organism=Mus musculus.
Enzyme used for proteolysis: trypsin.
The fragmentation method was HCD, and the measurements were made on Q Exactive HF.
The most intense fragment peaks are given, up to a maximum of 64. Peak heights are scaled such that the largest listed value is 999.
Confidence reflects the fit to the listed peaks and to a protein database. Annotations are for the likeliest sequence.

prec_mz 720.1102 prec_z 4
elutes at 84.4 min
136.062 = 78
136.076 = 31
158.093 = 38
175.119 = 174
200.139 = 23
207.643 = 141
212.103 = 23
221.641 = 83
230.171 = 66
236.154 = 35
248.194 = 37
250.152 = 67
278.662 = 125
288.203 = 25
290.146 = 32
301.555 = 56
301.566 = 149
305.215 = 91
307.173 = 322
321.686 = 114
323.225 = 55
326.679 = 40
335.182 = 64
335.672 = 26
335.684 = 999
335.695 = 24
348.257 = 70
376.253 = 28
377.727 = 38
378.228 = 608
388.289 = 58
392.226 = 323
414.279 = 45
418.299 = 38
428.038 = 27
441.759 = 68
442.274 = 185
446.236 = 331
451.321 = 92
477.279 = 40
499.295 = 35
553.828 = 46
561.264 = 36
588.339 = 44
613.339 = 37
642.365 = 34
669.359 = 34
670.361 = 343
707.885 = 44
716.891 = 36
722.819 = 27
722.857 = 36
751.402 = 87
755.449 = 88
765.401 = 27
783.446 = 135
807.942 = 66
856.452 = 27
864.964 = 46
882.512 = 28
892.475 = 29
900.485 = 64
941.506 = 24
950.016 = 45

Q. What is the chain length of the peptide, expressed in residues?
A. 21 residues.

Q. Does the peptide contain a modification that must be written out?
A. Yes, list a TMTpro tag on the N-terminus, phosphorylation on S11, phosphorylation on S14 and a TMTpro tag on K16.

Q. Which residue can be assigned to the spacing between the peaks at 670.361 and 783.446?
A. The two peaks differ by 113.085; this matches leucine or isoleucine (L/I), residue mass 113.084.

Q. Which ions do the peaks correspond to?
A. [(175.119, "y1 +R"), (290.146, "y2 +D"), (446.236, "y4 +GV"), (561.264, "y5 +D"), (553.828, "y7²⁺ +LK[TMTpro]"), (442.274, "b1 +[TMTpro]-H"), (221.641, "b1²⁺"), (499.295, "b2 +G"), (250.152, "b2²⁺"), (278.662, "b3²⁺ +G"), (613.339, "b4 +G"), (307.173, "b4²⁺"), (670.361, "b5 +G"), (335.684, "b5²⁺"), (783.446, "b6 +I"), (392.226, "b6²⁺"), (882.512, "b7 +V"), (441.759, "b7²⁺"), (477.279, "b8²⁺ +A"), (158.093, "y1-NH3"), (588.339, "y8-H3PO4²⁺"), (716.891, "y10-H3PO4²⁺"), (326.679, "b5-H2O²⁺"), (414.279, "a1"), (642.365, "a5"), (755.449, "a6"), (305.215, "intact tag")]

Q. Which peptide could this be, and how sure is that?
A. [TMTpro]-HGGGGIVANLS[Phospho]EQS[Phospho]LK[TMTpro]DGVDR
Estimated probability: 99%

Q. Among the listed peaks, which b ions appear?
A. b1, b2, b3, b4, b5, b6, b7 and b8.

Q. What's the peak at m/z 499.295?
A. Identity of m/z 499.295: b2 - the first 2 residues (HG), charge 1+.

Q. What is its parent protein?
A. Protein phosphatase 1 regulatory subunit 7 (Ppp1r7, Q3UM45), residues 35 to 55.

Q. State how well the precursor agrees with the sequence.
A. The error is +1.3 ppm, given a calculated m/z of 720.1093.